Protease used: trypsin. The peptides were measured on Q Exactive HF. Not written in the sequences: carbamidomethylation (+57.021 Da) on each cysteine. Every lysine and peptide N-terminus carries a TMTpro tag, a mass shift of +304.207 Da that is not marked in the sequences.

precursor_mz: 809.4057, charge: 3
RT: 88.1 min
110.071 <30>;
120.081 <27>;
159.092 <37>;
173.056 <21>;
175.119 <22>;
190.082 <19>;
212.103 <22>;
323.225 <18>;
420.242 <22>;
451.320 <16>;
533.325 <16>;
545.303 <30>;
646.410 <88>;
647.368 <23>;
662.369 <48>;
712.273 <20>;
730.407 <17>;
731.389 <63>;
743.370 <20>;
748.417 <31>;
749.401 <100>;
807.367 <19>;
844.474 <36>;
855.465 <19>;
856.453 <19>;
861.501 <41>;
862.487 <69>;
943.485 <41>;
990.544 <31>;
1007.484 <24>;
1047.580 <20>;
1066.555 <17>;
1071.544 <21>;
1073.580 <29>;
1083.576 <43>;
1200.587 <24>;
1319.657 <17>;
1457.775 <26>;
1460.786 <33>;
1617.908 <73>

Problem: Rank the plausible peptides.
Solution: DLESLQTAEQSLM(+15.99)DLQER (confident, 99%)

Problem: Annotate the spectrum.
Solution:
175.119 y1
420.242 b1
533.325 b2
545.303 y4
662.369 b3
731.389 b4-H2O
743.370 y6-CH4SO
749.401 b4
807.367 y6
844.474 b5-H2O
856.453 y7-CH4SO
862.487 b5
943.485 y8-CH4SO
990.544 b6
1007.484 y8
1071.544 y9-CH4SO
1073.580 b7-H2O
1200.587 y10-CH4SO
Probably co-isolated: DNLTLWTSDQQDEEAGEGN/3 at m/z 809.37, with y2 190.082, b3 647.368, b4 748.417, b5 861.501, b6 1047.580